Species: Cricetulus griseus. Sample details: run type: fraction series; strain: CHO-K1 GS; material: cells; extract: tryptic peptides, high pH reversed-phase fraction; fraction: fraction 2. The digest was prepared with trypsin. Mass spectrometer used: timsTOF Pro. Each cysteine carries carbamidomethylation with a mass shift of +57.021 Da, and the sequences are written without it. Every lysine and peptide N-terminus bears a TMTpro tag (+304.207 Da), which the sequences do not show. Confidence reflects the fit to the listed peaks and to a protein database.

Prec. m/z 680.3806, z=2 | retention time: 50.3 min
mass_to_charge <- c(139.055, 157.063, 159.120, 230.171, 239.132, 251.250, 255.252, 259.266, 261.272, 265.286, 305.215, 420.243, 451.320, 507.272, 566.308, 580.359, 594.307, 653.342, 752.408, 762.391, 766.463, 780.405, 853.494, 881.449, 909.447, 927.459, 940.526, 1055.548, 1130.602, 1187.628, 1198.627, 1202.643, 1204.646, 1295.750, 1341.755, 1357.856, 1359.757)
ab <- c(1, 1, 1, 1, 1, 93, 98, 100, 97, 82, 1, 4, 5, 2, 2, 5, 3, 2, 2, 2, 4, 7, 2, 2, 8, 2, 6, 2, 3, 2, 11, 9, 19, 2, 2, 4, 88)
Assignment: DSSSVEK (90%)
PTMs: only the fixed ones | Chemical formula: C45[13C]14H100N10[15N]4O21 | Calculated mass: 1358.7539 Da | Precursor error: -5.3 ppm | Share of listed intensity explained: 21% | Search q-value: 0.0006 | Measured neutral mass: 1358.747 Da | Order not shown by the fragments: S4-V5
What each peak is:
- tag ion, 305.22
- b1, 420.24
- y1, 451.32
- b2, 507.27
- a3, 566.31
- y2, 580.36
- b3, 594.31
- a5, 752.41
- b5-H2O, 762.39
- y4, 766.46
- b5, 780.41
- y5, 853.49
- a6, 881.45
- b6, 909.45
- y6, 940.53
- parent, 1359.76